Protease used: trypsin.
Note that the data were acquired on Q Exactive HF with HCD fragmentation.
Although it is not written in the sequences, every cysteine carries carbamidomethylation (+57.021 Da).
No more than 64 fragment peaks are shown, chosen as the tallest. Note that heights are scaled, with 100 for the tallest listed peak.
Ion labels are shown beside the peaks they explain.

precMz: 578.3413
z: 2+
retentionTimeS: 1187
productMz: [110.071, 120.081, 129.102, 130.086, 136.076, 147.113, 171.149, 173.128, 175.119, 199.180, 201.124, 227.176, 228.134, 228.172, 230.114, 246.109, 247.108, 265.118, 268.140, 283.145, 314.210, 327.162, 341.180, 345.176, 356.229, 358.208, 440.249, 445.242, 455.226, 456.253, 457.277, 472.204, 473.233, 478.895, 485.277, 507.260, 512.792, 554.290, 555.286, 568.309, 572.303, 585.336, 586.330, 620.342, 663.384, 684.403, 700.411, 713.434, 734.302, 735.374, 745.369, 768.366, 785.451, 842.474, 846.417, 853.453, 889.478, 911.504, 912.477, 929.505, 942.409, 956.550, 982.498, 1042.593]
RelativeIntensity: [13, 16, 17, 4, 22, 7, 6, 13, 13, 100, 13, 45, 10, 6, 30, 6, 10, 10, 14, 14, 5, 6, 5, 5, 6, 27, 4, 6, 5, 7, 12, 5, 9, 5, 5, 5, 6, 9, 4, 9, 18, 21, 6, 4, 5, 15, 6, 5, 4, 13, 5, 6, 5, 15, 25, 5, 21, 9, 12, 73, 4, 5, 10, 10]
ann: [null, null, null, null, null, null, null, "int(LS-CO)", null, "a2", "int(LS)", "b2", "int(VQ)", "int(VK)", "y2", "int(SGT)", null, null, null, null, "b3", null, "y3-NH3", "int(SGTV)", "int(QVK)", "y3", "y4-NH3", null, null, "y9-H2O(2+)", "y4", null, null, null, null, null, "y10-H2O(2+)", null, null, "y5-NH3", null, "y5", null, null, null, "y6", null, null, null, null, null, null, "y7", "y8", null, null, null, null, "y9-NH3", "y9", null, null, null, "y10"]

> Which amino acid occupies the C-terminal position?
That is asparagine (N).

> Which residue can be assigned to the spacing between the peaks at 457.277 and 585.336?
The observed gap, 128.059, agrees with the residue mass of glutamine (Q), 128.059.

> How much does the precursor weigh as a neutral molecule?
Subtract 1.00728 from the m/z and multiply the result by 2: 1154.668 Da.

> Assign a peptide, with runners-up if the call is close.
  ILSGTVQVKPN - secure, 99%